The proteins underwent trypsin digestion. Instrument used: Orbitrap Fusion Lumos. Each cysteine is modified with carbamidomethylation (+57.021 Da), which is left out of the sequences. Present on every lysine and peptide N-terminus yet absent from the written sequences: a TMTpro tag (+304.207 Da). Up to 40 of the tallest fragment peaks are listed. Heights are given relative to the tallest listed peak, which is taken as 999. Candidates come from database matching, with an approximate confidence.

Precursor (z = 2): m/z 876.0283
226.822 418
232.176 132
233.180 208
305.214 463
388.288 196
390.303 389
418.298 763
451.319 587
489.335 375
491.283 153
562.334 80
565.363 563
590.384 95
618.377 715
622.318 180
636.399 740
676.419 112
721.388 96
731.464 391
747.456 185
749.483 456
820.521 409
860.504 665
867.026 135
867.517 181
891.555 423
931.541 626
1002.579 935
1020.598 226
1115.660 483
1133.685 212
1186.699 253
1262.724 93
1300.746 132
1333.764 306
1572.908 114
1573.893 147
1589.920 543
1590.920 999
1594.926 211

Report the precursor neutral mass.
In daltons, 1750.042, from (m/z − 1.00728) × 2.

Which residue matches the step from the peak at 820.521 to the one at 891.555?
The residue matching the gap of 71.034 is alanine (A), residue mass 71.037.

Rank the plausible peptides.
IAELEAALANK [almost certain]

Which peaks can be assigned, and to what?
451.319 = y(1)+ +K, 565.363 = y(2)+ +N, 636.399 = y(3)+ +A, 749.483 = y(4)+ +L, 820.521 = y(5)+ +A, 891.555 = y(6)+ +A, 1020.598 = y(7)+ +E, 1133.685 = y(8)+ +L, 1262.724 = y(9)+ +E, 1333.764 = y(10)+ +A, 418.298 = b(1)+ +I, 489.335 = b(2)+ +A, 618.377 = b(3)+ +E, 731.464 = b(4)+ +L, 860.504 = b(5)+ +E, 931.541 = b(6)+ +A, 1002.579 = b(7)+ +A, 1115.660 = b(8)+ +L, 1186.699 = b(9)+ +A, 1300.746 = b(10)+ +N, 390.303 = a(1)+, 590.384 = a(3)+, 867.026 = precursor-H2O++, 867.517 = precursor-NH3++, 305.214 = cleaved tag

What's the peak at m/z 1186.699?
The ion observed at m/z 1186.699 is b(9)+. It represents the first 9 residues (IAELEAALA), charge 1+.

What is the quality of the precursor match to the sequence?
The calculated value is m/z 876.0316, and the resulting error is -3.7 ppm.